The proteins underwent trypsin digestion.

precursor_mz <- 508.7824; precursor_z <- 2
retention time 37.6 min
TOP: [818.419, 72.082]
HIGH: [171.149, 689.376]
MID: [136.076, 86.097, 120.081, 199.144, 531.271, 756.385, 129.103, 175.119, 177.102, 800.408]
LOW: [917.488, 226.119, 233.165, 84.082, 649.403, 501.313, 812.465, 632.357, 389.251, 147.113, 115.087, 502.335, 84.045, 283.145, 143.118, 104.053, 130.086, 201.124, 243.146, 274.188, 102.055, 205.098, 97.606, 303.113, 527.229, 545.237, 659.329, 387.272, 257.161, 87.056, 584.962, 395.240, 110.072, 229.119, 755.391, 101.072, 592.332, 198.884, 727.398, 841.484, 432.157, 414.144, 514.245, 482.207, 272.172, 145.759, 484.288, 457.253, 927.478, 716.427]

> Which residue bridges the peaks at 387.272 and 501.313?
Measured gap 114.041 versus residue mass 114.043: a match to asparagine (N).

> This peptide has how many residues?
9 amino acid residues.

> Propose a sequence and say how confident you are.
1) VVEGMNIVR (99%)

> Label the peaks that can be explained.
72.082 -> Imm-V; 84.045 -> Imm-E-H2O; 86.097 -> Imm-L/I; 87.056 -> Imm-N; 102.055 -> Imm-E; 104.053 -> Imm-M; 171.149 -> a2+; 175.119 -> y1+; 199.144 -> b2+; 201.124 -> int(VE-CO); 229.119 -> int(VE); 257.161 -> y2-NH3+; 274.188 -> y2+; 303.113 -> int(GMN); 387.272 -> y3+; 432.157 -> int(EGMN); 484.288 -> y4-NH3+; 501.313 -> y4+; 632.357 -> y5+; 689.376 -> y6+; 800.408 -> y7-H2O+; 818.419 -> y7+; 917.488 -> y8+

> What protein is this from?
Peptidyl-prolyl cis-trans isomerase B (CYP, Q26551), residues 165 to 173 (shared; other genes: 1).

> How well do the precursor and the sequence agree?
The computed m/z is 508.7815; the error is therefore +1.8 ppm.

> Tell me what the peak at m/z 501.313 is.
The identity of the m/z 501.313 peak is y4+: the last 4 residues (NIVR), charge 1+.

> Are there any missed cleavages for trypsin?
There are none.